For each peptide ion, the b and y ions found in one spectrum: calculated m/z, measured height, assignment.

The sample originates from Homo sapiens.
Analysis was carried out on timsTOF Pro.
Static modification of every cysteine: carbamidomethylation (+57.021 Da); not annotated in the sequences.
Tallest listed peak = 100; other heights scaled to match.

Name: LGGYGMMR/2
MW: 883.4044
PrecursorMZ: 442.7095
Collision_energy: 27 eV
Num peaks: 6
228.134 43 b(3)+
306.159 34 y(2)+
494.221 39 y(4)+
657.285 62 y(5)+
714.306 54 y(6)+
771.328 100 y(7)+

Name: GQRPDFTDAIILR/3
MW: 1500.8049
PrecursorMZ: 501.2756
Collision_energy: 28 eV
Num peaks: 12
288.203 45 y(2)+
342.188 29 b(3)+
401.287 33 y(3)+
514.371 39 y(4)+
554.268 52 b(5)+
585.408 100 y(5)+
700.435 42 y(6)+
701.337 67 b(6)+
801.483 22 y(7)+
802.384 38 b(7)+
917.411 24 b(8)+
988.448 38 b(9)+

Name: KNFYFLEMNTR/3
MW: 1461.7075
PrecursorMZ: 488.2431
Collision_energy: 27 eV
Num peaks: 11
276.167 47 y(2)+
390.210 52 y(3)+
390.214 33 b(3)+
521.250 91 y(4)+
553.277 55 b(4)+
650.293 80 y(5)+
700.345 100 b(5)+
763.377 37 y(6)+
813.429 41 b(6)+
910.445 18 y(7)+
942.472 47 b(7)+

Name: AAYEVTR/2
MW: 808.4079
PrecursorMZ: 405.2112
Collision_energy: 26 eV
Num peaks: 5
276.167 84 y(2)+
375.235 100 y(3)+
504.278 49 y(4)+
667.341 77 y(5)+
738.378 94 y(6)+

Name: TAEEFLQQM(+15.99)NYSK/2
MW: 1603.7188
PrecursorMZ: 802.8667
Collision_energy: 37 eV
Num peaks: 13
234.145 49 y(2)+
302.135 43 b(3)+
397.208 59 y(3)+
431.177 44 b(4)+
578.246 100 b(5)+
658.286 34 y(5)+
691.330 35 b(6)+
786.345 28 y(6)+
819.388 12 b(7)+
914.404 79 y(7)+
1027.488 59 y(8)+
1174.556 34 y(9)+
1303.599 12 y(10)+

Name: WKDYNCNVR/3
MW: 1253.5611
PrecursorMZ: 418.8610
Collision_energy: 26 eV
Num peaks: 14
274.187 26 y(2)+
297.140 43 b(4)++
315.182 36 b(2)+
331.656 36 y(5)++
388.230 57 y(3)+
413.187 40 y(6)++
430.208 31 b(3)+
534.748 35 y(8)++
548.261 100 y(4)+
593.272 61 b(4)+
662.304 52 y(5)+
707.315 21 b(5)+
825.367 16 y(6)+
940.394 20 y(7)+

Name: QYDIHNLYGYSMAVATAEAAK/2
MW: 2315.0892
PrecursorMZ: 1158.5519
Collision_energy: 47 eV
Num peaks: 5
590.314 70 y(6)+
657.299 100 b(5)+
661.352 87 y(7)+
771.342 50 b(6)+
962.498 60 y(10)+

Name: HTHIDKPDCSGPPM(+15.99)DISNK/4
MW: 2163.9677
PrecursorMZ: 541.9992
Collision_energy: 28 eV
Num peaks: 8
348.188 90 y(3)+
461.272 45 y(4)+
552.748 92 b(9)++
576.299 54 y(5)+
624.775 98 b(11)++
723.334 100 y(6)+
820.387 30 y(7)+
944.458 70 b(8)+

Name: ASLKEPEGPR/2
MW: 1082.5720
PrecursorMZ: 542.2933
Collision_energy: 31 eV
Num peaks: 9
329.193 98 y(3)+
529.298 95 b(5)+
555.289 96 y(5)+
684.331 93 y(6)+
755.393 100 b(7)+
812.415 87 b(8)+
812.426 62 y(7)+
925.510 60 y(8)+
1012.542 23 y(9)+

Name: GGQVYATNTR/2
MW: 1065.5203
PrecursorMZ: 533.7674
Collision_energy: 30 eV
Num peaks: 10
243.109 21 b(3)+
342.177 18 b(4)+
390.210 20 y(3)+
491.257 43 y(4)+
505.241 19 b(5)+
562.294 97 y(5)+
576.278 17 b(6)+
725.358 100 y(6)+
824.426 61 y(7)+
952.485 5 y(8)+

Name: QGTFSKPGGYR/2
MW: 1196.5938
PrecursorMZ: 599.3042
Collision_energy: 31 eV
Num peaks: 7
287.135 60 b(3)+
549.278 100 y(5)+
677.373 45 y(6)+
746.383 42 b(7)+
764.405 46 y(7)+
911.473 67 y(8)+
1012.521 39 y(9)+

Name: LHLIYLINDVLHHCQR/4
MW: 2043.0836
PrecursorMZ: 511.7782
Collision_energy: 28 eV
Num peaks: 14
251.150 65 b(2)+
364.234 50 b(3)+
369.167 84 y(5)++
463.208 79 y(3)+
477.318 77 b(4)+
589.778 77 y(9)++
600.267 59 y(4)+
640.382 26 b(5)+
646.320 56 y(10)++
737.326 60 y(5)+
753.466 23 b(6)+
850.410 100 y(6)+
866.550 29 b(7)+
1064.505 63 y(8)+